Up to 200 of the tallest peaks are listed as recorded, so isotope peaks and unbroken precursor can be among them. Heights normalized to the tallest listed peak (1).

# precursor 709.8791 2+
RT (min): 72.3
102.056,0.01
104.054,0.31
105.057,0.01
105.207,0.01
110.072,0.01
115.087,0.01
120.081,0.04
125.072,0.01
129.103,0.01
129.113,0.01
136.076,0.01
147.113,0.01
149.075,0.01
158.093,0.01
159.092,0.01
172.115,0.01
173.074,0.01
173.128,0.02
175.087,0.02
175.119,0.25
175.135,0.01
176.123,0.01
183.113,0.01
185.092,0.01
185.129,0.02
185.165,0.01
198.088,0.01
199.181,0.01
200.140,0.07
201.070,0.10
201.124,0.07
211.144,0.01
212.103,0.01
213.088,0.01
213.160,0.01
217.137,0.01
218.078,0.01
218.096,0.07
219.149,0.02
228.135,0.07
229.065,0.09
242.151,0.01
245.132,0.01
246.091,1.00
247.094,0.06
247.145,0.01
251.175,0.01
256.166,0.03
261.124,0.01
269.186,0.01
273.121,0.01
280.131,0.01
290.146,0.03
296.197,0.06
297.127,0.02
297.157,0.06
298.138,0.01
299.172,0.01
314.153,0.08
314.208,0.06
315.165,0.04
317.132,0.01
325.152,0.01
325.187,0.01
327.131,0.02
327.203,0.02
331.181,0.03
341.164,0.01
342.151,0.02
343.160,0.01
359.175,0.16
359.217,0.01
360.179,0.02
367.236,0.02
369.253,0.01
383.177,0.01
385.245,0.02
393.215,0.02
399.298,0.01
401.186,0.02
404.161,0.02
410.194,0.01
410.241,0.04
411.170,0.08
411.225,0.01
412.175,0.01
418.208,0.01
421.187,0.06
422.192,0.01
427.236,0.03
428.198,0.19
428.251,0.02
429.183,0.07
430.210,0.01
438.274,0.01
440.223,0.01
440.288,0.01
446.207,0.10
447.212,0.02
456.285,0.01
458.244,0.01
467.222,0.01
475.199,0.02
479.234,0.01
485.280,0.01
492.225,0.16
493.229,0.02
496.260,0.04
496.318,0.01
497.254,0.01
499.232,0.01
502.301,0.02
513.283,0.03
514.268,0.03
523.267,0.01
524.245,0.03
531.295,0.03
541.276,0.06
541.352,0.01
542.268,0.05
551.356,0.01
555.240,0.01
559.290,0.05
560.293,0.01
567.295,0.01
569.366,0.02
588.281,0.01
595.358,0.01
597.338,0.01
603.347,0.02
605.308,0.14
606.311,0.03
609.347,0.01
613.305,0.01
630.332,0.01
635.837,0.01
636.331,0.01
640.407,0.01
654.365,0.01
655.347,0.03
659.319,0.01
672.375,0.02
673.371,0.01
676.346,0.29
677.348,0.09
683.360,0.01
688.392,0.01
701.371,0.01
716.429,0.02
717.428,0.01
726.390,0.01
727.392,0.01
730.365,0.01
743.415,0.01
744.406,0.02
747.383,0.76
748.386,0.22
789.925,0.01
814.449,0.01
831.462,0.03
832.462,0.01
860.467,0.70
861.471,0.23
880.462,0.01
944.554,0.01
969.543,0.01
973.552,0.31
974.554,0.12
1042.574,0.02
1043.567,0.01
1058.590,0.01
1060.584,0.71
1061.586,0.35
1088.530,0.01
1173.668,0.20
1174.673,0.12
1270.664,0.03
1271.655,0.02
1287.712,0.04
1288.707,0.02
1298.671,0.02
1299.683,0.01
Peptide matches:
  MNISLIAALAMDR (99%)
Modified residues: none; Molecular formula: C60H107N17O18S2; Theoretical neutral mass: 1417.7421 Da; Intensity explained: 86%; Bonds covered: 12 of 12; Protein: Dihydrofolate reductase (folA, A0A6L9JKV8); Protein's organism: Photorhabdus laumondii; Residues whose order the peaks leave open: none
Peaks accounted for: 104.05 -> M immonium, 105.06 -> M immonium 13C, 129.11 -> R immonium, 158.09 -> y_1-NH3, 173.13 -> internal-IS-CO, 175.12 -> y_1, 176.12 -> y_1 13C, 183.11 -> internal-IS-H2O, 185.13 -> internal-IA, 200.14 -> internal-NI-CO, 201.12 -> internal-IS, 218.10 -> a_2, 228.14 -> internal-NI, 229.07 -> b_2-NH3, 246.09 -> b_2, 247.09 -> b_2 13C, 256.17 -> internal-IAA, 273.12 -> y_2-NH3, 290.15 -> y_2, 296.20 -> internal-ISL-H2O, 297.16 -> internal-NIS-H2O, 314.21 -> internal-ISL, 315.17 -> internal-NIS, 327.20 -> internal-AALA, 331.18 -> a_3, 341.16 -> b_3-H2O, 342.15 -> b_3-NH3, 343.16 -> b_3-NH3 13C, 359.18 -> b_3, 360.18 -> b_3 13C, 369.25 -> internal-LIAA, 385.25 -> internal-SLIA, 404.16 -> y_3-NH3, 418.21 -> a_4, 421.19 -> y_3, 422.19 -> y_3 13C, 428.20 -> b_4-H2O, 428.25 -> internal-NISL, 429.18 -> b_4-NH3, 446.21 -> b_4, 447.21 -> b_4 13C, 475.20 -> y_4-NH3, 492.23 -> y_4, 493.23 -> y_4 13C, 531.30 -> a_5, 541.28 -> b_5-H2O, 542.27 -> b_5-NH3, 559.29 -> b_5, 560.29 -> b_5 13C, 588.28 -> y_5-NH3, 605.31 -> y_5, 606.31 -> y_5 13C, 654.37 -> b_6-H2O, 655.35 -> b_6-NH3, 659.32 -> y_6-NH3, 672.38 -> b_6, 673.37 -> b_6 13C, 676.35 -> y_6, 677.35 -> y_6 13C, 701.37 -> precursor-NH3 2+, 726.39 -> b_7-NH3, 727.39 -> b_7-NH3 13C, 743.42 -> b_7, 747.38 -> y_7, 748.39 -> y_7 13C, 814.45 -> b_8, 860.47 -> y_8, 861.47 -> y_8 13C, 973.55 -> y_9, 974.55 -> y_9 13C, 1042.57 -> y_10-H2O, 1043.57 -> y_10-H2O 13C, 1060.58 -> y_10, 1061.59 -> y_10 13C, 1173.67 -> y_11, 1174.67 -> y_11 13C, 1287.71 -> y_12, 1288.71 -> y_12 13C
Likely interfering peptide: IQGIGAGFIPDNLDLTLVDR, 3+, precursor 709.72. Ions: 242.15 -> b_2, 299.17 -> b_3, 502.30 -> y_4, 597.34 -> b_7, 603.35 -> y_5, 716.43 -> y_6, 744.41 -> b_8, 831.46 -> y_7, 944.55 -> y_8, 1058.59 -> y_9, 1270.66 -> y_11

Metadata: The sample originates from Photorhabdus laumondii. Digestion of the proteins employed trypsin. Acquired on Q Exactive.